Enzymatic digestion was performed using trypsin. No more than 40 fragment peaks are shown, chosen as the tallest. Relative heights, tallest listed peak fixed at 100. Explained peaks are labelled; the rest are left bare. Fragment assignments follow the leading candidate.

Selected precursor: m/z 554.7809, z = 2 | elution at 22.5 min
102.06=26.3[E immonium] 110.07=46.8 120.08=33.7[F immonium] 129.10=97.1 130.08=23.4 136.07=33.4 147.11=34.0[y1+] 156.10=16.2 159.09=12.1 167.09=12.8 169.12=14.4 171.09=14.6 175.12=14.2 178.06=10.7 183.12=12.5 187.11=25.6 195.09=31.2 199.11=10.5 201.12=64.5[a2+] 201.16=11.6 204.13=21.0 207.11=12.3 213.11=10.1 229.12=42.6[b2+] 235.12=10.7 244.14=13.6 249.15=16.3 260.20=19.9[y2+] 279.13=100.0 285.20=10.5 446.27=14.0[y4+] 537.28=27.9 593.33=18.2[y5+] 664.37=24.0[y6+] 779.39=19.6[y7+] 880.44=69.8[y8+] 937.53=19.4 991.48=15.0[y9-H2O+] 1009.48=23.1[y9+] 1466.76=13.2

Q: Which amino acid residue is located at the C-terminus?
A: K, lysine.

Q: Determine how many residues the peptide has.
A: Length: 10 residues.

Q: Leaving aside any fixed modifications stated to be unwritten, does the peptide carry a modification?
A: The answer is no.

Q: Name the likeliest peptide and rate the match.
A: VETDAFGEIK, 99%

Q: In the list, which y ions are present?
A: y1, y2, y4, y5, y6, y7, y8 and y9.

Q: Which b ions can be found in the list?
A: b2.

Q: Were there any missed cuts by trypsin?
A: Count: 0.

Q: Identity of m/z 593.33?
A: What appears at m/z 593.33 is y5+, namely the last 5 residues (FGEIK), charge 1+.